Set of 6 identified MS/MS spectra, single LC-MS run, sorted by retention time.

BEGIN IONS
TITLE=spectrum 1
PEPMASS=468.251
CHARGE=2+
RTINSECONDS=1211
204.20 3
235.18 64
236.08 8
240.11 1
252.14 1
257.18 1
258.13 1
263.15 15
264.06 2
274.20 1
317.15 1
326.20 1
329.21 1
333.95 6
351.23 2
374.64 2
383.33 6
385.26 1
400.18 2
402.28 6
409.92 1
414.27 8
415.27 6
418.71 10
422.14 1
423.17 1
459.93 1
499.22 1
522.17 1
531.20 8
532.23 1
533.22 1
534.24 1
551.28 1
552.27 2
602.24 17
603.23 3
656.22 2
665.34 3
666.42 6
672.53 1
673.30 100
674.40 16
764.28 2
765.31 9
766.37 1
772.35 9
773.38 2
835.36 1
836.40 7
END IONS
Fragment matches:
a2	235.18
b2	263.15
y3	402.28
y4	531.20
y4 iso1	532.23
y5	602.24
y5 iso1	603.23
y6	673.30
y6 iso1	674.40
y7	772.35
y7 iso1	773.38
Putative IDs:
1) YVAAEQVR [0.99]
Calculated monoisotopic mass: 934.4872 Da | Matched intensity: 69% | Order not fixed by the main ion series: Q6-R8

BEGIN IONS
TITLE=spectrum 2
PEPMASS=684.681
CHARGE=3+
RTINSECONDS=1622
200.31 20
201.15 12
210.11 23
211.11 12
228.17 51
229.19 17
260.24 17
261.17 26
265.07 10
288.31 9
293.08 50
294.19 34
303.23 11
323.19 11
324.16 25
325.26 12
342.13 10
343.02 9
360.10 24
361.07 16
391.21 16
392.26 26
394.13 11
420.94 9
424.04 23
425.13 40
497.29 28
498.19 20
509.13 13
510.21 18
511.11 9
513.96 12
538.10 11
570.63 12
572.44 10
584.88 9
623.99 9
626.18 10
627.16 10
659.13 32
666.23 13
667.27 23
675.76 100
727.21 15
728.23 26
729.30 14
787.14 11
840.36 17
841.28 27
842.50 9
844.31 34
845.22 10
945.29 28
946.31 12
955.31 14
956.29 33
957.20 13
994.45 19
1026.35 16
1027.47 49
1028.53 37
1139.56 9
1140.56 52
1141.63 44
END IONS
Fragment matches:
y2-H2O	228.17
y3	303.23
y8 2+	394.13
y7	659.13
y14 2+	675.76
y8	787.14
y9	844.31
y9 iso1	845.22
y10	945.29
y10 iso1	946.31
b10	994.45
Putative IDs:
1) IGKPYSGYGAITGQGNGQGAR [0.90]
Calculated monoisotopic mass: 2051.0185 Da | Matched intensity: 24% | Order not fixed by the main ion series: I1-G7, Y8-A10, G15-Q18, G19-R21

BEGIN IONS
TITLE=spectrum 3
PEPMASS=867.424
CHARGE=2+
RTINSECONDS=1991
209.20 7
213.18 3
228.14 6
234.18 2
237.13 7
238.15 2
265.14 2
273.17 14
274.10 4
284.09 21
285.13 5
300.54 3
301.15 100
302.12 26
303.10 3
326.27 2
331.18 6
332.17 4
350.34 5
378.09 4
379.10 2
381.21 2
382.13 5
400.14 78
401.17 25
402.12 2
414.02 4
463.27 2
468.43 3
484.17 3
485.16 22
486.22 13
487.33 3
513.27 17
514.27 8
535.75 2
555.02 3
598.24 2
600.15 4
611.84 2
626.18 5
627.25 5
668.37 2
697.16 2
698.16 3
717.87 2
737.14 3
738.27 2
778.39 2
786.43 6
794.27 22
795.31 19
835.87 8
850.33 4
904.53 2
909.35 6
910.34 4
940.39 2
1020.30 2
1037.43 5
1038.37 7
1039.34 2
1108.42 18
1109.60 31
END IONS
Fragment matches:
a2	273.17
b2-NH3	284.09
b2	301.15
b3-H2O	382.13
b3	400.14
b3 iso1	401.17
y3	485.16
b4	513.27
b4 iso1	514.27
a5	598.24
y4	600.15
y5	737.14
y6	794.27
y7	909.35
y7 iso1	910.34
b8	940.39
y8-NH3	1020.30
y8	1037.43
y9	1108.42
Putative IDs:
1) YHVIIAQDGHDYFR [0.99]
Calculated monoisotopic mass: 1732.8322 Da | Matched intensity: 61% | Order not fixed by the main ion series: Y1-H2, Y12-R14

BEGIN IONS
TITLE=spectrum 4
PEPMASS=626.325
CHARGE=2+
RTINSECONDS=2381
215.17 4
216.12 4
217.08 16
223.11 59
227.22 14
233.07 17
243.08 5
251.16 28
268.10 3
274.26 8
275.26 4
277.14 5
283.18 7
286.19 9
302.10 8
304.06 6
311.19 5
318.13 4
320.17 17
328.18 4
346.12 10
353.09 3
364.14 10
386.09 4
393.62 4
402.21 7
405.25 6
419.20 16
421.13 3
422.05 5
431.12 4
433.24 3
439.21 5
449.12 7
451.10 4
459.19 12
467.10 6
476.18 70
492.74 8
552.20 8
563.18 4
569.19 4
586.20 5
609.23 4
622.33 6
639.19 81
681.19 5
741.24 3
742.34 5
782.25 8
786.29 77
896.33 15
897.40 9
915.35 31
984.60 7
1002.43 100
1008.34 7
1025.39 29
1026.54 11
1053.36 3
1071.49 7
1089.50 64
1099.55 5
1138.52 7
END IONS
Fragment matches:
b2	227.22
y2	274.26
a3	328.18
y3	405.25
y4	552.20
y5	681.19
y6	782.25
y7	896.33
y7 iso1	897.40
y8-NH3	1008.34
y8	1025.39
y8 iso1	1026.54
y9	1138.52
Putative IDs:
1) ILENTEFMVR [0.90]
Calculated monoisotopic mass: 1250.6329 Da | Matched intensity: 14% | Order not fixed by the main ion series: V9-R10

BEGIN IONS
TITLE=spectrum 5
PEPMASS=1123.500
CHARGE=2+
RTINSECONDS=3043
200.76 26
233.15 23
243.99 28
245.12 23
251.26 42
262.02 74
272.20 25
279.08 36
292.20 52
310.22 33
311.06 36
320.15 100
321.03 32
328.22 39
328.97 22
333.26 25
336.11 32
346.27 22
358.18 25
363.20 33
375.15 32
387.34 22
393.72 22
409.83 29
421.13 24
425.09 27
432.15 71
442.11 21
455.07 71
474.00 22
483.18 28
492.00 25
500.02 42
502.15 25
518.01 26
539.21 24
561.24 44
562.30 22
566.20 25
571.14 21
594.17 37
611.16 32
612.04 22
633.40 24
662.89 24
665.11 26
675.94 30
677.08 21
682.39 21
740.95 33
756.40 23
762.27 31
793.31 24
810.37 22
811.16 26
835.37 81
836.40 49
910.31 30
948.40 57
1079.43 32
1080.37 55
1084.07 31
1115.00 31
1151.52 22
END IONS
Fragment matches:
y2-H2O	243.99
y2	262.02
a3	292.20
b3	320.15
y3-NH3	358.18
y3	375.15
y4	432.15
b4	483.18
y5	561.24
y5 iso1	562.30
b5-NH3	594.17
b5	611.16
b6-NH3	665.11
b7-NH3	793.31
b7	810.37
y7	835.37
y7 iso1	836.40
y8	948.40
y9	1079.43
Putative IDs:
1) FGDYQAQVEEMLC[+57.0215]NEGISR [0.99]
Calculated monoisotopic mass: 2244.9780 Da | Matched intensity: 39% | Order not fixed by the main ion series: F1-D3, A6-Q7, V8-E10, C13-N14, S18-R19

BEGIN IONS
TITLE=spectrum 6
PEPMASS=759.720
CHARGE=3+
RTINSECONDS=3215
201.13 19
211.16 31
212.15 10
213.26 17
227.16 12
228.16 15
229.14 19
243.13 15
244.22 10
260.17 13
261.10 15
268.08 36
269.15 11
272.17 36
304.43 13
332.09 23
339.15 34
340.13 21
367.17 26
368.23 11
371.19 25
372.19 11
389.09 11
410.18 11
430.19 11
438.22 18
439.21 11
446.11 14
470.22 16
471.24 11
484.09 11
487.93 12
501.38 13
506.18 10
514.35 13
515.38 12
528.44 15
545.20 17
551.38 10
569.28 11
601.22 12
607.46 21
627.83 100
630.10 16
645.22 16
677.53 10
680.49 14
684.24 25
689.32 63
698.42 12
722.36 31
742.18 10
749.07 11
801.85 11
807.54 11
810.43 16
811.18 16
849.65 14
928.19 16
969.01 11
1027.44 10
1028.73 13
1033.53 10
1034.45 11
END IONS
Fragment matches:
b2	211.16
y2	260.17
y4	501.38
b9 2+	528.44
b11 2+	607.46
y12 2+	680.49
y19 3+	722.36
y14 2+	810.43
Putative IDs:
1) IPMC[+57.0215]GVPYHSASAYIEQLIK [0.90]
Calculated monoisotopic mass: 2276.1333 Da | Matched intensity: 14% | Order not fixed by the main ion series: M3-V6, P7-Y8, S10-A11, S12-E16, Q17-L18, I19-K20

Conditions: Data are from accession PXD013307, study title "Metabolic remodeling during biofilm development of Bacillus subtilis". The sample was taken from Bacillus subtilis subsp. subtilis NCIB 3610 = ATCC 6051 = DSM 10. Sample details: strain: NCIB 3610; material: pellicle biofilm cells; time: 28 h. The protein sample was treated with trypsin for digestion. MS2 fragmentation method: HCD. Low-resolution MS/MS; allow 0.5 m/z on fragment masses.